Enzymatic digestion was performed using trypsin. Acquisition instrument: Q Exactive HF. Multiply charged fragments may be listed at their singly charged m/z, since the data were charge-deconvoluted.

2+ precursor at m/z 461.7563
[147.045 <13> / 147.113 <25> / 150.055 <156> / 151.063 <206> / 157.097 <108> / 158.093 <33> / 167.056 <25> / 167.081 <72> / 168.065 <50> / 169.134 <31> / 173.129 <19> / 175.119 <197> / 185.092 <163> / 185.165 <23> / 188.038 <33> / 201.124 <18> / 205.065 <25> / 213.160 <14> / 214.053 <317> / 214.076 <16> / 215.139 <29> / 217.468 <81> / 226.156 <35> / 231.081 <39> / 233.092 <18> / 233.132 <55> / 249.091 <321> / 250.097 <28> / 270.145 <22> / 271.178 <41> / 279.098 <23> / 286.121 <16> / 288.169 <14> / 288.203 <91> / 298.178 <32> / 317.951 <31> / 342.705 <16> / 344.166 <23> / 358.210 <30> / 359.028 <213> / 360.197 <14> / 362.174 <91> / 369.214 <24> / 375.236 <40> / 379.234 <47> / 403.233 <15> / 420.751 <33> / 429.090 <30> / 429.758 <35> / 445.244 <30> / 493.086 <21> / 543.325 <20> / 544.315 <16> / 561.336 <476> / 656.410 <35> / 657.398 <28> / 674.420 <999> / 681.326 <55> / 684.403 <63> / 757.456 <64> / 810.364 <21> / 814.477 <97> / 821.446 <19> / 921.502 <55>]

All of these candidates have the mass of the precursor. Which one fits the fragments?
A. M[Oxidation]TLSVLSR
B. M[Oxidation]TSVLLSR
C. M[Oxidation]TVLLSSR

A
Matched fragment ions of the b and y series: 6 for A, 4 for B and 3 for C.

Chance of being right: 0.90
Alternatives: M[Oxidation]TLSVSLR [0.05]
Peak assignments, taking the likeliest candidate:
y6 674.420
y5 561.336
b2 249.091
y1 175.119
b2-64 185.092
b3 362.174
y7-18 757.456
y7-18(2+) 379.234
y3 375.236
b2-18 231.081
prec-64(2+) 429.758
y6-18 656.410
y1-17 158.093
b3-64 298.178
y3-17 358.210
TL internal 215.139
y6-17 657.398
VL-28 internal 185.165
b3-18 344.166
y5-18 543.325
LS-28 internal 173.129
LS internal 201.124
y5-17 544.315
VL internal 213.160